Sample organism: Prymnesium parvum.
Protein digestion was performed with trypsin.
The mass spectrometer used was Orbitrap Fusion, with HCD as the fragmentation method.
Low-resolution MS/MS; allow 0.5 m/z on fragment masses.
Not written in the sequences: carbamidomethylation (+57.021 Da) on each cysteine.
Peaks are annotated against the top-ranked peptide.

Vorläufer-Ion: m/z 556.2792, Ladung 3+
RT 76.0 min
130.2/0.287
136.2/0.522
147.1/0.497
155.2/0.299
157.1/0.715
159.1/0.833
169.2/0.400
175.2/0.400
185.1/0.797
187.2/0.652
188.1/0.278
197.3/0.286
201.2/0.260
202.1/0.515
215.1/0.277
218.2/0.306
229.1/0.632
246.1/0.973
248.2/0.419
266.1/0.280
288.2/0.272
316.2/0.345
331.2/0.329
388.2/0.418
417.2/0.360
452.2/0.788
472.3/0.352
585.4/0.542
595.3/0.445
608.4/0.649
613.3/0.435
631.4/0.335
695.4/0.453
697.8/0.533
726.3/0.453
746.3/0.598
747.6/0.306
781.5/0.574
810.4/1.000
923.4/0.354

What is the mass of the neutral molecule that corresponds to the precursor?
Take the m/z, subtract 1.00728, multiply what remains by 3, and you get 1665.816 Da.

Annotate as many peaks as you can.
147.1: y1
202.1: b2
248.2: y2
288.2: a3
316.2: b3
417.2: b4
452.2: y4
608.4: y6 or b12++
613.3: b6-H2O
631.4: b6
695.4: y7
810.4: y8
923.4: y9

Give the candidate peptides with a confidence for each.
1. SNNTLTIIDSGVGM(ox)TK	99%

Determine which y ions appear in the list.
y1, y2, y4, y7, y8 and y9.

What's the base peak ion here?
Assignment for m/z 810.4: y8, i.e. the last 8 residues (DSGVGMTK), charge 1+.